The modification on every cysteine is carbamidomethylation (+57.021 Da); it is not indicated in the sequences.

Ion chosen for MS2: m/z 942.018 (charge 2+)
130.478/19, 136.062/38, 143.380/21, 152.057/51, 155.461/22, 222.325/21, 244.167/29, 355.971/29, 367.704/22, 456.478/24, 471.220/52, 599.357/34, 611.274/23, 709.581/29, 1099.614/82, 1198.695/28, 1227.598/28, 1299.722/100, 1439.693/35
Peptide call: AGINDITVTNTAINQLPK
Certainty: probable
Could also be: none found
Modifications: none | Chemical formula: C81H139N23O28 | Theoretical neutral mass: 1882.0160 Da | From protein: PTS system mannitol-specific EIICB component (mtlA, Q99SA3) | Position in protein: 446-463 | Taxon: Staphylococcus aureus | Residues the ladder does not order: A1-D5, T9-I13, N14-L16, P17-K18
Interpreted peaks:
ion	m/z
y2	244.167
b5	471.220
y5	599.357
y10	1099.614
y11	1198.695
y12	1299.722

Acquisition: Organism: Staphylococcus aureus. Sample conditions: material: cytoplasmic proteins; method: label-free nanoLC-MS/MS. enzyme=trypsin.